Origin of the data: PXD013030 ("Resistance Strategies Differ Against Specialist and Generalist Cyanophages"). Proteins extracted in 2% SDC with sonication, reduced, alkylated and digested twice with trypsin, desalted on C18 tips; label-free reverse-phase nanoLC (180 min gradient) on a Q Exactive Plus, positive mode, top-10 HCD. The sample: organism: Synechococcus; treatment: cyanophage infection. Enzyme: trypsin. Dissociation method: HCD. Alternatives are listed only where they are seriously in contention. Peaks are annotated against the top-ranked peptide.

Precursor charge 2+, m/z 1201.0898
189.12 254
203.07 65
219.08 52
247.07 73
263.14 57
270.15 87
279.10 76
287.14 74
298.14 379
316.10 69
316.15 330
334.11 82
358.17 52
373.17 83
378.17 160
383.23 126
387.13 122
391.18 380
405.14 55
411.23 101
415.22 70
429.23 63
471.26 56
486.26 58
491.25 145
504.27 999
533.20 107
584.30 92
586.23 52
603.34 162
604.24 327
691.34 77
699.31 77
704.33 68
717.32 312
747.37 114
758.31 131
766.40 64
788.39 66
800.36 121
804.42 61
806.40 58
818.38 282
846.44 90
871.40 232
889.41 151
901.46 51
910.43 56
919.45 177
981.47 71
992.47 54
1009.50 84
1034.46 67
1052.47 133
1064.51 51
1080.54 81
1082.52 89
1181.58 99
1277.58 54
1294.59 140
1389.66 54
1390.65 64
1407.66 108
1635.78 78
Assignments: 189.12 [y2 +LG]; 391.18 [y4 +N(deam)S]; 504.27 [y5 +I]; 603.34 [y6 +V]; 766.40 [y7 +Y]; 247.07 [b2 +DM]; 334.11 [b3 +S]; 405.14 [b4 +A]; 533.20 [b5 +Q]; 604.24 [b6 +A]; 717.32 [b7 +L]; 818.38 [b8 +T]; 889.41 [b9 +A]; 1052.47 [b10 +Y]; 1407.66 [b13 +NQL]; 1635.78 [b15 +LD]; 373.17 [y4-18]; 486.26 [y5-18]; 316.10 [b3-18]; 387.13 [b4-18]; 586.23 [b6-18]; 699.31 [b7-18]; 800.36 [b8-18]; 871.40 [b9-18]; 1034.46 [b10-18]; 219.08 [a2]; 203.07 [int N(deam)S]; 263.14 [int YV]; 279.10 [int DY]; 287.14 [int SAQ]; 298.14 [int IN(deam)S-18]; 316.15 [int IN(deam)S]; 358.17 [int SAQA]; 378.17 [int DYV]; 415.22 [int VIN(deam)S]; 429.23 [int IN(deam)SL]; 491.25 [int LDYV]
Possible peptides: {"DMSAQALTAYNQLLDYVIN(deam)SLG": "secure"}
Modifications: deamidation on N19 | Calculated mass: 2400.1519 Da | Mass error: +5.5 ppm | Intensity explained: 73% | Bond coverage: 15 of 21